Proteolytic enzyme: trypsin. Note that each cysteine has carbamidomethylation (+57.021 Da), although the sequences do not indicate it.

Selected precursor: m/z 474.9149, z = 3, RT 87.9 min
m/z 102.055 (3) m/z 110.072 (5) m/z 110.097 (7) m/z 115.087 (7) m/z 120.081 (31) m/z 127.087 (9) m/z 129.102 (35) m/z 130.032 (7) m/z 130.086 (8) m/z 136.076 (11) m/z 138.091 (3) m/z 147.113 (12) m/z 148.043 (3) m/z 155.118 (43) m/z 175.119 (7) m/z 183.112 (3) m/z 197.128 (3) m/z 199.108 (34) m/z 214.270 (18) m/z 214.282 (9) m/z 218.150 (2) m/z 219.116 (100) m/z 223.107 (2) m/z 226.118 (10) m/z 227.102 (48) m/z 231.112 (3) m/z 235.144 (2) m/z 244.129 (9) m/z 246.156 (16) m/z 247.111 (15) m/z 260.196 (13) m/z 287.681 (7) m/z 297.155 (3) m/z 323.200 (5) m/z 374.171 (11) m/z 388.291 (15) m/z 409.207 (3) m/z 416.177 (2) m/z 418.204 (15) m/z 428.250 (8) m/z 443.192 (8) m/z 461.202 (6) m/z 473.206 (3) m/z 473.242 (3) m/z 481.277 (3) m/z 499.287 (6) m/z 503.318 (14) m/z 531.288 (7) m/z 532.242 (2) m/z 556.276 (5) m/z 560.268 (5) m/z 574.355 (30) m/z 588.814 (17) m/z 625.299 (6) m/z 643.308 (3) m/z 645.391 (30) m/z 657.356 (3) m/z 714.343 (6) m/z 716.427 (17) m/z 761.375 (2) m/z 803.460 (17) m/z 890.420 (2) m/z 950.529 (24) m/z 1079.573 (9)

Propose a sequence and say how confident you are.
M(ox)VPEFSAAADKLK (confidence 99%)

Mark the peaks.
- 102.055: imm E
- 120.081: imm F
- 129.102: y1-18
- 130.086: y1-17
- 147.113: y1
- 183.112: b2-64
- 197.128: int(VP)
- 199.108: int(PE-28)
- 219.116: a2
- 227.102: int(PE)
- 244.129: int(DK)
- 247.111: b2
- 260.196: y2
- 287.681: y5^2
- 323.200: y6^2
- 374.171: int(PEF)
- 388.291: y3
- 409.207: b4-64
- 428.250: int(ADKL)
- 461.202: int(PEFS)
- 473.206: b4
- 473.242: int(VPEF)
- 503.318: y4
- 531.288: y10-18^2
- 532.242: int(PEFSA)
- 556.276: b5-64
- 574.355: y5
- 588.814: y11^2
- 643.308: b6-64
- 645.391: y6
- 714.343: b7-64
- 716.427: y7
- 803.460: y8
- 950.529: y9
- 1079.573: y10